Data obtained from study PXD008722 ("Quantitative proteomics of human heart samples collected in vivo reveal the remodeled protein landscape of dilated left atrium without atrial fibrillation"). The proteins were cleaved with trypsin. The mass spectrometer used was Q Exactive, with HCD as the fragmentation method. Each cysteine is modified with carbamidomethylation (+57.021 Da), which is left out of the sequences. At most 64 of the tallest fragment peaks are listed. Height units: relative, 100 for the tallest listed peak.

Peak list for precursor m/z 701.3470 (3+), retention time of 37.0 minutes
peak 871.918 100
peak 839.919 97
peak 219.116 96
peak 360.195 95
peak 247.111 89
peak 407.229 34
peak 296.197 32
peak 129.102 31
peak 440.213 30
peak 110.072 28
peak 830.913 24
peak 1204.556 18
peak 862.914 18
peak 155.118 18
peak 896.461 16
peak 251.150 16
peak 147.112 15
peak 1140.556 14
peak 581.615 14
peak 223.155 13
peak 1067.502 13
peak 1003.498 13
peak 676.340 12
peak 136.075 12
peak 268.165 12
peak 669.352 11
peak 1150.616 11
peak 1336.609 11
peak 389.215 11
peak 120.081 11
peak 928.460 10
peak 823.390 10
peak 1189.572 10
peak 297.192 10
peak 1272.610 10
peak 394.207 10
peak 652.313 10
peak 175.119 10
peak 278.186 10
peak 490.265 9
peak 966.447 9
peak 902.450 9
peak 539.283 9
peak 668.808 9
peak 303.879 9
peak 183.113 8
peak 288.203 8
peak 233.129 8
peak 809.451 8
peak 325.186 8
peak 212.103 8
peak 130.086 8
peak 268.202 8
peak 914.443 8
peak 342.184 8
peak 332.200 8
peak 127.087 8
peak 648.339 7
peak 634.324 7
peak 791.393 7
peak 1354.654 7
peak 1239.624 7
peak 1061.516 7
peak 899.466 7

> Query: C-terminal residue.
K, lysine.

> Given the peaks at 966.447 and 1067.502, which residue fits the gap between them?
The gap equals 101.055 and corresponds to threonine (T), which has a residue mass of 101.048.

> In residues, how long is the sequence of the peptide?
Residues: 18.

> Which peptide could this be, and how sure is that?
M[Oxidation]VIPGGIDVHTHFQM[Oxidation]PYK
Probability correct: 0.99

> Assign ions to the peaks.
871.918: y15++
839.919: y15-CH4SO++
219.116: a2
360.195: b3
247.111: b2
407.229: y3
296.197: b3-CH4SO
129.102: y1-H2O
440.213: internal PGGID
110.072: H immonium
1204.556: y9
862.914: y15-H2O++
896.461: y16-CH4SO++
147.112: y1
1140.556: y9-CH4SO
581.615: y15+++
1067.502: y8
1003.498: y8-CH4SO
136.075: Y immonium
268.165: internal IPG
389.215: y3-H2O
120.081: F immonium
928.460: y16++
823.390: y14++
652.313: y10++
490.265: y4-CH4SO
966.447: y7
902.450: y7-CH4SO
539.283: internal PGGIDV
183.113: b2-CH4SO
325.186: internal IPGG
212.103: internal PGG
130.086: y1-NH3
342.184: b3-H2O
332.200: a3
791.393: y14-CH4SO++
1354.654: y11-CH4SO
1239.624: y10-CH4SO